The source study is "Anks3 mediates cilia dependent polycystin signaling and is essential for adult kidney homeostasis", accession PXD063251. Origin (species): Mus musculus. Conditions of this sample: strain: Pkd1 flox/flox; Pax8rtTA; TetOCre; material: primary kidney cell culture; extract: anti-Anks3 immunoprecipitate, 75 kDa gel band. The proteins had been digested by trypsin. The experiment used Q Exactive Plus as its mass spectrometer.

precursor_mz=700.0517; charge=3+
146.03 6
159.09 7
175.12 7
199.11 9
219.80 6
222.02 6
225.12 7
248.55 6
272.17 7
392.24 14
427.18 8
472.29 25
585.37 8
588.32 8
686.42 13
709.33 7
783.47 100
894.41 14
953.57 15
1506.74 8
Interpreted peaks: 175.12 y1 +R; 272.17 y2 +P; 472.29 y4 +SL; 585.37 y5 +L; 686.42 y6 +T; 783.47 y7 +P; 392.24 y7^2; 953.57 y9 +GL; 225.12 b2-H2O; 427.18 b4-H2O; 199.11 internal PT
Putative peptide: ELDSLALSQSTGLPTLSLPR 90%
Modified residues: none
Calculated monoisotopic mass: 2097.1317 Da
Error: +0.7 ppm
Matched intensity: 76%
Bond coverage: 7 of 19
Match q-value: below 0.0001
Protein match: Twinkle mtDNA helicase (Twnk, Q8CIW5)
Residues: 267-286